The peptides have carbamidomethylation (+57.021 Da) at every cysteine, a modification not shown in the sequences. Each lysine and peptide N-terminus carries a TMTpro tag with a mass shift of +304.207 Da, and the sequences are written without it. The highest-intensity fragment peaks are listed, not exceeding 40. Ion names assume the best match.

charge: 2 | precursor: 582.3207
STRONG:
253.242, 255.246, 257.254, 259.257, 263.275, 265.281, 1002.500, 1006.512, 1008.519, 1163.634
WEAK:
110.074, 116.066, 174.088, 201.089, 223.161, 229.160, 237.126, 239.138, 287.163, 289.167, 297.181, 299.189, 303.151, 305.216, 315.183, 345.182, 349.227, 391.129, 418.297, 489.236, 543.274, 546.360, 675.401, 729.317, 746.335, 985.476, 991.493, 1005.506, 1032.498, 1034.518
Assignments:
* 289.167 = y2 +NR
* 489.236 = y4 +AE
* 746.335 = y6 +QE
* 418.297 = b1 +L
* 546.360 = b2 +Q
* 675.401 = b3 +E
* 729.317 = y6-NH3
* 1163.634 = precursor
* 305.216 = cleaved tag
Matches:
* LQEAENR (0.90)
Molecular formula: C42[13C]7H83N13[15N]2O17
Intensity explained: 8%
Backbone bonds with an ion: 4 of 6
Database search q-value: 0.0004
Organism: Cricetulus griseus
Precursor neutral mass: 1162.627 Da

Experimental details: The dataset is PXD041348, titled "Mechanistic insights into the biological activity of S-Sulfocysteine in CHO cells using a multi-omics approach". The sample derives from Cricetulus griseus. The sample: run type: fraction series; strain: CHO-K1 GS; material: cells; extract: tryptic peptides, high pH reversed-phase fraction; fraction: fraction 1. Digestion: trypsin. The mass spectrometer used for acquisition was timsTOF Pro.